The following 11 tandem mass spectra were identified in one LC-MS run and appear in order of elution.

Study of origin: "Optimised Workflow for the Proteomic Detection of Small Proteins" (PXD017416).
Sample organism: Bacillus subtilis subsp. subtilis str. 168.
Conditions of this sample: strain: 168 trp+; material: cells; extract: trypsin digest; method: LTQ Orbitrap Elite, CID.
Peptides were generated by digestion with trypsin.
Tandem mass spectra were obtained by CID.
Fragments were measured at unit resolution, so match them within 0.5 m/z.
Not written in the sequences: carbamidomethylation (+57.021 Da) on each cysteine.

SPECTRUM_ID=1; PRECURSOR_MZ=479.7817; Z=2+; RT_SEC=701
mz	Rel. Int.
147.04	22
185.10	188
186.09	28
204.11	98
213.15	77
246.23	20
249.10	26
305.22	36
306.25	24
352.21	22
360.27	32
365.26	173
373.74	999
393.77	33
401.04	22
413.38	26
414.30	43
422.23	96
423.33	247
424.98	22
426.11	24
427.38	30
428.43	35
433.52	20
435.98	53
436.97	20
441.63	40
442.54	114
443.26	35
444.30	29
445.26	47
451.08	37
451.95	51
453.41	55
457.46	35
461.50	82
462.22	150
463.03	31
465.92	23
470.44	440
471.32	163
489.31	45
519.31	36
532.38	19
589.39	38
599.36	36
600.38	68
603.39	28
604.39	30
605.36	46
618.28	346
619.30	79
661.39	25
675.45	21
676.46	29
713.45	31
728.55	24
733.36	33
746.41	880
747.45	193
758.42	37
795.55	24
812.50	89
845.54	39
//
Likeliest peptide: LVKEENVK
Posterior probability: 99%
Molecular formula: C42H75N11O14
Monoisotopic mass: 957.5495 Da
Fragment ions: 147.04: y1+ | 185.10: a2+ | 213.15: b2+ | 246.23: y2+ | 360.27: y3+ | 373.74: y6++ | 423.33: y7++ | 489.31: y4+ | 599.36: b5+ | 600.38: y5-H2O+ | 618.28: y5+ | 619.30: y5+ iso1 | 713.45: b6+ | 746.41: y6+ | 747.45: y6+ iso1 | 812.50: b7+ | 845.54: y7+

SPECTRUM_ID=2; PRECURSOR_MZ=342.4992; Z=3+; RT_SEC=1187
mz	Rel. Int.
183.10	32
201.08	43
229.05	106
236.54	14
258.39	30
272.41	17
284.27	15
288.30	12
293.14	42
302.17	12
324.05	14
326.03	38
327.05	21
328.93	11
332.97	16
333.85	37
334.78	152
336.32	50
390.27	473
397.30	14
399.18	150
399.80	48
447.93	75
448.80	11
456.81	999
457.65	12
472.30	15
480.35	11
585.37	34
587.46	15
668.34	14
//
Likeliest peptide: LDEPVHCR
Posterior probability: 99%
Molecular formula: C42H68N14O14S
Monoisotopic mass: 1024.4760 Da
Fragment ions: 201.08: a2+ | 229.05: b2+ | 334.78: y5++ | 390.27: y6-H2O++ | 399.18: y6++ | 456.81: y7++

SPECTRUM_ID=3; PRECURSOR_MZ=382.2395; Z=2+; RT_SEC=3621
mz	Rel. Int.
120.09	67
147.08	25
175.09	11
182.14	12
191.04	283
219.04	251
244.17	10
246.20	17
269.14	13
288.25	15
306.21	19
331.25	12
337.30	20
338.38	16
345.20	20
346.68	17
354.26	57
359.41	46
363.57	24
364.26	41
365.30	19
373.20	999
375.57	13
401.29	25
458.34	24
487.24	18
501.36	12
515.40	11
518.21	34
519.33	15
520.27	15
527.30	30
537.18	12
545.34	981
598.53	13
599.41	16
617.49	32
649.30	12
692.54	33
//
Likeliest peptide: AFSLVVK
Posterior probability: 99%
Molecular formula: C37H62N8O9
Monoisotopic mass: 762.4640 Da
Fragment ions: 120.09: imm. F | 147.08: y1+ | 191.04: a2+ | 219.04: b2+ | 373.20: precursor-H2O++ | 401.29: b4-H2O+ | 458.34: y4+ | 518.21: b5+ | 519.33: b5+ iso1 | 527.30: y5-H2O+ | 545.34: y5+ | 617.49: b6+ | 692.54: y6+

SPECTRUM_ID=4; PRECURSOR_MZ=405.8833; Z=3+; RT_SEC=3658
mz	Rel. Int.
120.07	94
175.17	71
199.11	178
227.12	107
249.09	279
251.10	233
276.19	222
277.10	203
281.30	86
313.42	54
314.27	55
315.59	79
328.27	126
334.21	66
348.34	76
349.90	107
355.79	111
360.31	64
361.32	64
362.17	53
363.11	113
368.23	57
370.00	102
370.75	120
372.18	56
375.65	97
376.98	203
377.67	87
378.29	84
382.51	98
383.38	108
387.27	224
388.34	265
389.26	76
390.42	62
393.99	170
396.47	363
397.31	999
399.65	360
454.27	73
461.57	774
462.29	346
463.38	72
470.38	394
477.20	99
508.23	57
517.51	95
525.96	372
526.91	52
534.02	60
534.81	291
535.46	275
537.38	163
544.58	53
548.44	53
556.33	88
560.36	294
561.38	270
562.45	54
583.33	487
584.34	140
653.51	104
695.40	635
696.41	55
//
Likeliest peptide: FEQLHVSLDK
Posterior probability: 99%
Molecular formula: C55H86N14O17
Monoisotopic mass: 1214.6295 Da
Fragment ions: 120.07: imm. F | 249.09: a2+ | 281.30: y5++ | 328.27: b5++ | 349.90: y6++ | 377.67: b6++ | 387.27: b3-H2O+ | 462.29: y4+ | 463.38: y4+ iso1 | 470.38: y8++ | 534.81: y9++

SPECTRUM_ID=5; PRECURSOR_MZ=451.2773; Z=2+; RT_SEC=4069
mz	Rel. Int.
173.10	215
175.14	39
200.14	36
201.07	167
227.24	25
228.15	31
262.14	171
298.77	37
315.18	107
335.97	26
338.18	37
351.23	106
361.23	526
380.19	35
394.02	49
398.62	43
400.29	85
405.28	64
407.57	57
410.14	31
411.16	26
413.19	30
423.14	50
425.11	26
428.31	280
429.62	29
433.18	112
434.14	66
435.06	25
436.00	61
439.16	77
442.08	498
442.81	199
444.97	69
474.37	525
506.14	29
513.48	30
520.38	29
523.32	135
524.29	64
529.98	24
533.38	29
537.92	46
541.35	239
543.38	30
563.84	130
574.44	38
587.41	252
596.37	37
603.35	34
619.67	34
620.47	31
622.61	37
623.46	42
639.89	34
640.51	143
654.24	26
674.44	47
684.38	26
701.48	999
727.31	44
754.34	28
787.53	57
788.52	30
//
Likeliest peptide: SLNLLVSR
Posterior probability: 99%
Molecular formula: C39H72N12O12
Monoisotopic mass: 900.5393 Da
Fragment ions: 173.10: a2+ | 175.14: y1+ | 201.07: b2+ | 262.14: y2+ | 315.18: b3+ | 351.23: y6++ | 361.23: y3+ | 400.29: a4+ | 428.31: b4+ | 442.08: precursor-H2O++ | 474.37: y4+ | 523.32: b5-H2O+ | 541.35: b5+ | 587.41: y5+ | 623.46: b6-NH3+ | 640.51: b6+ | 684.38: y6-NH3+ | 701.48: y6+

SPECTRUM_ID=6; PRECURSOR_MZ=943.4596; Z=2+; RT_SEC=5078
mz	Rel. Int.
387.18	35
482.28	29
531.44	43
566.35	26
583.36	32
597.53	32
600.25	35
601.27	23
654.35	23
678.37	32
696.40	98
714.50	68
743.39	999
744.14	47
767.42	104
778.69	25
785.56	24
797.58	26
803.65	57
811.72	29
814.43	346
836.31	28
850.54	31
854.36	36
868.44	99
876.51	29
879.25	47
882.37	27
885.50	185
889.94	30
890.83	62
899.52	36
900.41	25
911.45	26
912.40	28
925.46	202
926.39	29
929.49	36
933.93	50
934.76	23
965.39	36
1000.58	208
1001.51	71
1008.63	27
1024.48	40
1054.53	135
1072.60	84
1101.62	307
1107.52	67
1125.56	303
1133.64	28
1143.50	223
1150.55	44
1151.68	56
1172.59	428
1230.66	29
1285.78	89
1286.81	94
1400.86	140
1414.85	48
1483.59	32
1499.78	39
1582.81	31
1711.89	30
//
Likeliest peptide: TIGDVDIATDAAPDQVER
Posterior probability: 99%
Molecular formula: C78H128N22O32
Monoisotopic mass: 1884.9065 Da
Fragment ions: 387.18: b4+ | 531.44: y4+ | 583.36: b6-H2O+ | 696.40: b7-H2O+ | 714.50: b7+ | 743.39: y6+ | 767.42: b8-H2O+ | 785.56: b8+ | 814.43: y7+ | 868.44: y8-NH3+ or b9-H2O+ | 885.50: y8+ | 1000.58: y9+ | 1001.51: b10+ | 1054.53: b11-H2O+ | 1072.60: b11+ | 1101.62: y10+ | 1125.56: b12-H2O+ | 1143.50: b12+ | 1172.59: y11+ | 1285.78: y12+ | 1400.86: y13+ | 1499.78: y14+ | 1582.81: b16+ | 1711.89: b17+

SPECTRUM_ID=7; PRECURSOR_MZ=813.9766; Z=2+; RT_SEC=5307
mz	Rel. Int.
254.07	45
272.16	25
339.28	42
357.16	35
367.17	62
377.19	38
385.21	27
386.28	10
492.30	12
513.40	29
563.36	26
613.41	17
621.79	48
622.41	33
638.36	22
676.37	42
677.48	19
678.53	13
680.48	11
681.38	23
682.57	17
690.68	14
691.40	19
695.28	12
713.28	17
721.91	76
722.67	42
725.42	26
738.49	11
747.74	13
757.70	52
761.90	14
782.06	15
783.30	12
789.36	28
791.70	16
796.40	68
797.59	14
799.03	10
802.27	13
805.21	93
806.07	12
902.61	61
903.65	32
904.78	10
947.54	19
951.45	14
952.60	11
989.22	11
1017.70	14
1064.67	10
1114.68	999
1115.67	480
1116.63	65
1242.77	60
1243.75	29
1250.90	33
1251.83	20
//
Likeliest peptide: IASLKPDLIIADTTR
Posterior probability: 99%
Molecular formula: C72H127N19O23
Monoisotopic mass: 1625.9352 Da
Fragment ions: 254.07: b3-H2O+ | 272.16: b3+ | 367.17: b4-H2O+ | 377.19: y3+ | 385.21: b4+ | 492.30: y4+ | 513.40: b5+ | 563.36: y5+ | 621.79: y11++ | 676.37: y6+ | 677.48: y6+ iso1 | 721.91: y13++ | 725.42: b7+ | 757.70: y14++ | 789.36: y7+ | 805.21: precursor-H2O++ | 902.61: y8+ | 903.65: y8+ iso1 | 1064.67: b10+ | 1114.68: y10+ | 1115.67: y10+ iso1 | 1242.77: y11+ | 1243.75: y11+ iso1 | 1250.90: b12+ | 1251.83: b12+ iso1

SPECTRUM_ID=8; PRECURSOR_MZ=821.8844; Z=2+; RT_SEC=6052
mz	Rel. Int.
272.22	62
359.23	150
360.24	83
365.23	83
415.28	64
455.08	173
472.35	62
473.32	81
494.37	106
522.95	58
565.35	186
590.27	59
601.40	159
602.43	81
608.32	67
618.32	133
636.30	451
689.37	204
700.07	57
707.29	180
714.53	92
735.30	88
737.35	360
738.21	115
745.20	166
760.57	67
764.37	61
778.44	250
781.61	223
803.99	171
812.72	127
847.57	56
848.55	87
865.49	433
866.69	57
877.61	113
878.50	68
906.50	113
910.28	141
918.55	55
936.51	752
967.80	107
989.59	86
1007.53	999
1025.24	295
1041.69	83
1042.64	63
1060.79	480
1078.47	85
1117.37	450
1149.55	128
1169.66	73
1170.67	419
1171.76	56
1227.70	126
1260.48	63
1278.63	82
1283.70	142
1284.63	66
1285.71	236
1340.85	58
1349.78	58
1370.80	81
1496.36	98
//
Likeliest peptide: EDIDYAAQTAAEAFK
Posterior probability: 99%
Molecular formula: C72H107N17O27
Monoisotopic mass: 1641.7522 Da
Fragment ions: 365.23: y3+ | 455.08: b4-H2O+ | 473.32: b4+ | 494.37: y4+ | 565.35: y5+ | 608.32: a5+ | 618.32: b5-H2O+ or y6-H2O+ | 636.30: b5+ or y6+ | 689.37: b6-H2O+ | 700.07: y13++ | 707.29: b6+ | 737.35: y7+ | 738.21: y7+ iso1 | 778.44: b7+ | 847.57: y8-H2O+ | 848.55: y8-NH3+ | 865.49: y8+ | 906.50: b8+ | 918.55: y9-H2O+ | 936.51: y9+ | 989.59: y10-H2O+ | 1007.53: y10+ | 1078.47: b10+ | 1149.55: b11+ | 1170.67: y11+ | 1171.76: y11+ iso1 | 1260.48: b12-H2O+ | 1278.63: b12+ | 1285.71: y12+ | 1349.78: b13+

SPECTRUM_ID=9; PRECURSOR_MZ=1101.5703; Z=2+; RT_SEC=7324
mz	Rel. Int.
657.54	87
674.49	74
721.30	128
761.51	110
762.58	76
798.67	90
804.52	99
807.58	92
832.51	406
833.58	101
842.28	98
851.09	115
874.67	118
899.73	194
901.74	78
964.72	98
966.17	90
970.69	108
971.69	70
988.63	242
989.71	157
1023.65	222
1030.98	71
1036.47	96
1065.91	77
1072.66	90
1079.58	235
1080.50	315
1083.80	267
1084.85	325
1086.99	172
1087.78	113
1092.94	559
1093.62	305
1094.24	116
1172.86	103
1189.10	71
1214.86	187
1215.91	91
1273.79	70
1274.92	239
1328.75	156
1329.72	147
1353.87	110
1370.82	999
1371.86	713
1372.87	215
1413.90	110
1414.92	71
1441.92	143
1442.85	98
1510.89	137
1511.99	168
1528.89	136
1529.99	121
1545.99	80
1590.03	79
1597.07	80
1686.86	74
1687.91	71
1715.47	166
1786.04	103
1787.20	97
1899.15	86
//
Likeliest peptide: (pyro)-QYLNSSRPTAINLSWALER
Posterior probability: 99%
Molecular formula: C98H152N28O30
Monoisotopic mass: 2201.1229 Da
Fragment ions: 674.49: y5+ | 761.51: y6+ | 798.67: y14-H2O++ | 804.52: a7+ | 807.58: y14++ | 832.51: b7+ | 833.58: b7+ iso1 | 851.09: y15++ | 874.67: y7+ | 901.74: a8+ | 964.72: y17++ | 970.69: y8-H2O+ | 988.63: y8+ | 989.71: y8+ iso1 | 1092.94: precursor-H2O++ | 1172.86: y10+ | 1214.86: b11+ | 1215.91: b11+ iso1 | 1273.79: y11+ | 1328.75: b12+ | 1329.72: b12+ iso1 | 1353.87: y12-NH3+ | 1370.82: y12+ | 1371.86: y12+ iso1 | 1441.92: b13+ | 1442.85: b13+ iso1 | 1510.89: b14-H2O+ | 1528.89: b14+ | 1529.99: b14+ iso1 | 1597.07: y14-NH3+ | 1686.86: a15+ | 1786.04: b16+ | 1787.20: b16+ iso1 | 1899.15: b17+

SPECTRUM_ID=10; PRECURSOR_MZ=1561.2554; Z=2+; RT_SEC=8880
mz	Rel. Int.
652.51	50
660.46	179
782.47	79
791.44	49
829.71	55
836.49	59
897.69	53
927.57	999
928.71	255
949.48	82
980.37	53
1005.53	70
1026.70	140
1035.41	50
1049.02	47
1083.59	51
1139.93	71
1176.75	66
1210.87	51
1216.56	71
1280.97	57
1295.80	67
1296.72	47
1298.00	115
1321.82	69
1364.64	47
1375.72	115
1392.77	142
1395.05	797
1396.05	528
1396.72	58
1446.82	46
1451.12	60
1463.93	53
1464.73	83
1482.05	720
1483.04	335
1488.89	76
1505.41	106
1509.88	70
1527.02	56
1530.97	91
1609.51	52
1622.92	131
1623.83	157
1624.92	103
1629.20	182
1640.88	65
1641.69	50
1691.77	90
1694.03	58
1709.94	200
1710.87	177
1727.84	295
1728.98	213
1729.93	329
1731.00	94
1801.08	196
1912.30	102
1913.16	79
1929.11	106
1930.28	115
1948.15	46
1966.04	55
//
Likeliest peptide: NPENYFAEVEQATFSPGTLVPGIDVSPDK
Posterior probability: 90%
Molecular formula: C140H209N33O48
Monoisotopic mass: 3120.4928 Da
Fragment ions: 660.46: y6+ | 836.49: b7+ | 927.57: y9+ | 928.71: y9+ iso1 | 1026.70: y10+ | 1139.93: y11+ | 1176.75: b10-NH3+ | 1298.00: y13+ | 1321.82: b11+ | 1375.72: b12-NH3+ | 1392.77: b12+ | 1395.05: y14+ | 1396.05: y14+ iso1 | 1446.82: y27-H2O++ | 1463.93: y15-H2O+ | 1482.05: y15+ | 1483.04: y15+ iso1 | 1622.92: b14-H2O+ | 1623.83: b14-NH3+ | 1624.92: b14-NH3+ iso1 | 1640.88: b14+ | 1641.69: b14+ iso1 | 1709.94: b15-H2O+ | 1727.84: b15+ | 1728.98: b15+ iso1 | 1729.93: y17+ | 1731.00: y17+ iso1 | 1801.08: y18+ | 1929.11: y19+ | 1930.28: y19+ iso1 | 1966.04: b18-NH3+

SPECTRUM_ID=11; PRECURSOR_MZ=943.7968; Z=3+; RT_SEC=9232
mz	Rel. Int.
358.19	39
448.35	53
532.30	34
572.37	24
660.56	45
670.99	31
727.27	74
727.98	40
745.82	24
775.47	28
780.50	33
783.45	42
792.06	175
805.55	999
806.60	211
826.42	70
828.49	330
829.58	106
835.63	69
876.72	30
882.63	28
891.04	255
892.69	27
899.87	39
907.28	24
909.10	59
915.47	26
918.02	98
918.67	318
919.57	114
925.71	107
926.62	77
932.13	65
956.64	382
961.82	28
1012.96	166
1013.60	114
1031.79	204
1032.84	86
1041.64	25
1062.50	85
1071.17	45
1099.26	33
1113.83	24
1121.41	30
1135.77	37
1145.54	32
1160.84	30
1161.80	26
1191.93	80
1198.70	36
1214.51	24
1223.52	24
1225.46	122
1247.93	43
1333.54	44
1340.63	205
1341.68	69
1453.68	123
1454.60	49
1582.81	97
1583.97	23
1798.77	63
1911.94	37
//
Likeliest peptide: VEGVFQDDGDYDIESEIIPFLSTLK
Posterior probability: 99%
Molecular formula: C128H193N27O45
Monoisotopic mass: 2828.3644 Da
Fragment ions: 448.35: y4+ | 532.30: b5+ | 670.99: b12++ | 775.47: b7+ | 792.06: b14++ | 805.55: y7+ | 806.60: y7+ iso1 | 826.42: b15-H2O++ | 835.63: b15++ | 891.04: b16-H2O++ | 899.87: b16++ | 918.67: y8+ | 919.57: y8+ iso1 | 956.64: b17++ | 1012.96: b18++ | 1031.79: y9+ | 1032.84: y9+ iso1 | 1062.50: b10+ | 1160.84: y10+ | 1161.80: y10+ iso1 | 1191.93: b21++ | 1225.46: b11+ | 1247.93: y11+ | 1340.63: b12+ | 1341.68: b12+ iso1 | 1453.68: b13+ | 1454.60: b13+ iso1 | 1582.81: b14+ | 1583.97: b14+ iso1 | 1798.77: b16+ | 1911.94: b17+